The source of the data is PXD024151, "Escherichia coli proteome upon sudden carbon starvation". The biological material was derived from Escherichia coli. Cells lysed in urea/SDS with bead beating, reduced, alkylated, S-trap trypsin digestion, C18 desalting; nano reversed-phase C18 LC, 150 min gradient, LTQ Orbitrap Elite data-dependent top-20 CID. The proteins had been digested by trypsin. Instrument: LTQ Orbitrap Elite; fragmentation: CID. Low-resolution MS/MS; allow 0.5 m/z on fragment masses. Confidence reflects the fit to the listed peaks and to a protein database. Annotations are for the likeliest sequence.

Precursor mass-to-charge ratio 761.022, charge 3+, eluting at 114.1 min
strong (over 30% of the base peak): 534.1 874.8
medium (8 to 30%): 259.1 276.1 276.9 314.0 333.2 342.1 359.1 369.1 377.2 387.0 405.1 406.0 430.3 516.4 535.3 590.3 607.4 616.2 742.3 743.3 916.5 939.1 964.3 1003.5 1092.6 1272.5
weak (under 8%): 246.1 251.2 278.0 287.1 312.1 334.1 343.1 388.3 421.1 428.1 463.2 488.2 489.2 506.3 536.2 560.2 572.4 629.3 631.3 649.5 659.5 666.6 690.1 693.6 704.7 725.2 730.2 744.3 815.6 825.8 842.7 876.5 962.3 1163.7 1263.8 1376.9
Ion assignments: 421.1 is y3 | 825.8 is y14++ | 939.1 is y16++ | 276.1 is b3 | 405.1 is b4 | 704.7 is b13++ | 387.0 is b4-H2O | 377.2 is a4 | 534.1 is y4 or b5 | 874.8 is y15++ or b16++ | 1003.5 is y17++ or b9
Match: AGFEEPMLQNFGSSHDIM(ox)VR, uncertain; AGFEEPM(ox)LQNFGSSHDIMVR, outside chance
Source protein: Protein translocase subunit SecF (secF, P0AG95); Organism: Escherichia coli; Observed mass: 2280.044 Da